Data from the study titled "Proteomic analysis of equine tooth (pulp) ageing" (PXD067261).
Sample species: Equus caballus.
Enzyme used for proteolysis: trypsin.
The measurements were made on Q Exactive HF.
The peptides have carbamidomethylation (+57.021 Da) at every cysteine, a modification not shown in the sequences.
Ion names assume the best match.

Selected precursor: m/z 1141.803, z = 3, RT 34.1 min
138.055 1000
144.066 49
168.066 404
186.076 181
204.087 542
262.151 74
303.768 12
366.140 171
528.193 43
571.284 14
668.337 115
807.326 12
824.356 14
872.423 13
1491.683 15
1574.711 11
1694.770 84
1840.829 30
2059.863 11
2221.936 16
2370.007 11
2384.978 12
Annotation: ox HexNAc fragment at 138.055, ox HexNAc fragment at 144.066, ox HexNAc-2H2O at 168.066, ox HexNAc-H2O at 186.076, ox HexNAc at 204.087, y2 at 262.151, ox HexHexNAc at 366.140, ox Hex2HexNAc at 528.193, y5 at 571.284, y6 at 668.337, b7-NH3 at 807.326, b7 at 824.356, y8 at 872.423, Y0 at 1491.683, Y1 at 1694.770, Y1+Fuc at 1840.829, Y4 at 2221.936
Proposed peptide: FEN[Glycan:HexNAc4Hex6Fuc1]QTGFPPPDSR at M+1 (high)
Chemical formula: C140H216N22O76
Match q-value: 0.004
Residues whose order the peaks leave open: F1-T5, G6-F7, P9-D11, S12-R13